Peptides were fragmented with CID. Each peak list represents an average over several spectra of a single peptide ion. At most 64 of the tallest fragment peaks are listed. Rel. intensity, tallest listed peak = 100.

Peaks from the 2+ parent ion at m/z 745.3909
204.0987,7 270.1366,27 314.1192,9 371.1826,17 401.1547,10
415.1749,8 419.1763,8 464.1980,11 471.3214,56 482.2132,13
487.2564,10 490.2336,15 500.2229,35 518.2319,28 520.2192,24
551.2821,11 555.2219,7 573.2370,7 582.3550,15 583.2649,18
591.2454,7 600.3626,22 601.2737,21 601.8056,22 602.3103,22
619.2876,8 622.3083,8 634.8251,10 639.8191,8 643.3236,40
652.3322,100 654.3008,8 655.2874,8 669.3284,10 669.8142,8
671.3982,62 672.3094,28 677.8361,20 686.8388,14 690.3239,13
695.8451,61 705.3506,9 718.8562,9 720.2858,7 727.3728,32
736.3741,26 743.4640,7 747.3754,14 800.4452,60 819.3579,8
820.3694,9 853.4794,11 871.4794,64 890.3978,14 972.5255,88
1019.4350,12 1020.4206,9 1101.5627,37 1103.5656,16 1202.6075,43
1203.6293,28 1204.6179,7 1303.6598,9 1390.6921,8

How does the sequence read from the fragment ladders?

Precursor m/z 745.3909 at 2+ works out to 1488.767 Da neutral mass.

y series, C-terminal end first, starting from the mass of water plus a proton (19.018):
y ion 471.3214: +452.3036 = a stretch of undetermined residues
y ion 600.3626: +129.0412 = E
y ion 671.3982: +71.0356 = A
y ion 800.4452: +129.0470 = E
y ion 871.4794: +71.0342 = A
y ion 972.5255: +101.0461 = T
y ion 1101.5627: +129.0372 = E
y ion 1202.6075: +101.0448 = T
y ion 1303.6598: +101.0523 = T
y ion 1390.6921: +87.0323 = S
Intact peptide (MH+) less the final y ion: 99.08 = V

b ladder as read from the N-terminus, with a proton (1.007) as the base:
b ion 518.2319: +517.2246 = a stretch of undetermined residues
b ion 619.2876: +101.0557 = T
b ion 690.3239: +71.0363 = A
b ion 819.3579: +129.0340 = E
b ion 890.3978: +71.0399 = A
b ion 1019.4350: +129.0372 = E
Whole peptide (MH+, less water) minus the last b ion: 452.33 = a stretch of undetermined residues

These singly charged ions give only part of the sequence: VSTTETAEAE<gap 452.3036>.

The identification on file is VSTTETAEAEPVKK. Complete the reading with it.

Gap 452.3036 -> PVKK (452.311)
Its calculated mass is 1488.767 Da, and the precursor gives 1488.767.

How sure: confident, 99%
Peak assignments:
471.3214,y4
600.3626,y5
671.3982,y6
800.4452,y7
871.4794,y8
972.5255,y9
1101.5627,y10
551.2821,y10++
1202.6075,y11
601.8056,y11++
1303.6598,y12
652.3322,y12++
1390.6921,y13
695.8451,y13++
518.2319,b5
619.2876,b6
690.3239,b7
819.3579,b8
890.3978,b9
1019.4350,b10
582.3550,y5-H2O
853.4794,y8-H2O
643.3236,y12-H2O++
686.8388,y13-H2O++
270.1366,b3-H2O
371.1826,b4-H2O
500.2229,b5-H2O
601.2737,b6-H2O
672.3094,b7-H2O
736.3741,precursor-H2O++
401.1547,int(AEAE)
419.1763,int(STTE)
602.3103,y11++ isotope
1203.6293,y11 isotope
1204.6179,y11 2nd isotope